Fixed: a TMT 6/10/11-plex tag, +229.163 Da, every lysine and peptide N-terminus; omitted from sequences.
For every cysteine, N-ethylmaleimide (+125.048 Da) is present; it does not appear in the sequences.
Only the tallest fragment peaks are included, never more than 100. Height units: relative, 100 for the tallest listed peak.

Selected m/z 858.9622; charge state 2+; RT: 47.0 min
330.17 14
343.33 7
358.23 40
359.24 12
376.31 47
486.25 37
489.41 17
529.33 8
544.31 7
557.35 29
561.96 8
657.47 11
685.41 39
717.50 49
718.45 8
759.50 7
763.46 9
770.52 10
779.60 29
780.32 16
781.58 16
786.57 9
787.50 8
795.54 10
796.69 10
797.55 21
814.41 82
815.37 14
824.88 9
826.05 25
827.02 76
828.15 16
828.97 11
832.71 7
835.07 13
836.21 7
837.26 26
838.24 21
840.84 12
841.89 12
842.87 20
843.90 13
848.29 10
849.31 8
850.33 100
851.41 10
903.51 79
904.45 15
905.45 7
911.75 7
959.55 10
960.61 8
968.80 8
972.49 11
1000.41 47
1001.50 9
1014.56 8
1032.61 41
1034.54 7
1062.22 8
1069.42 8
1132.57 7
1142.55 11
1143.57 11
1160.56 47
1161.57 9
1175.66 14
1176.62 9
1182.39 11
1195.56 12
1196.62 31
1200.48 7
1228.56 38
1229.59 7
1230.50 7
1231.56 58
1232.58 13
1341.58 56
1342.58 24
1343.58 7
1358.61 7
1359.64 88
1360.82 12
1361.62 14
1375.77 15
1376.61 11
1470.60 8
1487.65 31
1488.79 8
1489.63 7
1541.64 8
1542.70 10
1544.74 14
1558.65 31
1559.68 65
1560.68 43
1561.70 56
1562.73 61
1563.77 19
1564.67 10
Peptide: QQAQEWCIK - 0.99
Intensity explained: 50%
Cleavages seen: 8 of 8
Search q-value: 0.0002
From protein: Alpha- and gamma-adaptin-binding protein p34 (Aagab, Q8R2R3)
Protein's organism: Mus musculus
Precursor neutral mass: 1715.910 Da
Residues the ladder does not order: none
Ion assignments:
330.17: a1
358.23: b1
376.31: y1
486.25: b2
489.41: y2
529.33: a3
557.35: b3
685.41: b4
717.50: y3
718.45: y3 iso1
814.41: b5
815.37: b5 iso1
850.33: prec-H2O^2
903.51: y4
904.45: y4 iso1
972.49: a6
1000.41: b6
1001.50: b6 iso1
1014.56: y5-H2O
1032.61: y5
1142.55: y6-H2O
1143.57: y6-NH3
1160.56: y6
1161.57: y6 iso1
1200.48: a7
1228.56: b7
1229.59: b7 iso1
1231.56: y7
1232.58: y7 iso1
1341.58: b8
1342.58: b8 iso1
1359.64: y8
1360.82: y8 iso1

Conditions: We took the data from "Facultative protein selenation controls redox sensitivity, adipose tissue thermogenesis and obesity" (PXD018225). Biological source: Mus musculus. enzyme=trypsin. Fragmentation was carried out by CID, with LTQ Orbitrap Velos as the instrument. Fragment masses are of low resolution, good to about 0.5 m/z.